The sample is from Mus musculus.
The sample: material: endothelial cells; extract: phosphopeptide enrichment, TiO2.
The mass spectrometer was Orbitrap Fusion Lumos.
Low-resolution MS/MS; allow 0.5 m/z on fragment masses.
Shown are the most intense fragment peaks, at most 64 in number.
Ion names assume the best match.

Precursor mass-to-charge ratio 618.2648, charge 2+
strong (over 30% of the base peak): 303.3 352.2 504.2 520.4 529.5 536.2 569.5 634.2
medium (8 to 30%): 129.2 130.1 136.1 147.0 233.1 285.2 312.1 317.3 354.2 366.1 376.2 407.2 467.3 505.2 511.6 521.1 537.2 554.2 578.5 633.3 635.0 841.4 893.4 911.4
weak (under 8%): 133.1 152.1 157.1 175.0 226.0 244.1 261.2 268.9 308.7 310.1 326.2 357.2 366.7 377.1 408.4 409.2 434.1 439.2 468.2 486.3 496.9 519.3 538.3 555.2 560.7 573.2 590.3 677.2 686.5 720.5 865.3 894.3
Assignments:
147.0,y1 +K
310.1,y2 +Y
407.2,y3 +P
504.2,y4 +P
285.2,b2 +RQ
486.3,y4-H2O
573.2,y5-H3PO4
686.5,y6-H3PO4
354.2,b3-H3PO4
434.1,b3-H2O
467.3,b4-H3PO4
634.2,b5-H3PO4
129.2,a1 or y1-H2O
569.5,precursor-H3PO4 2+
136.1,Imm-Y
408.4,y3 iso1
468.2,b4-H3PO4 iso1
505.2,y4 iso1
635.0,b5-H3PO4 iso1
Proposed sequence: RQS[Phospho]IS[Phospho]PPYK
Chance of being right: 99%
Modified residues: phosphorylation on S3 and phosphorylation on S5 | Error: +0.2 ppm | Cleavages seen: 5 of 8 | Protein match: Cyclin-dependent kinase 12 (Cdk12, Q14AX6) | Precursor neutral mass: 1234.515 Da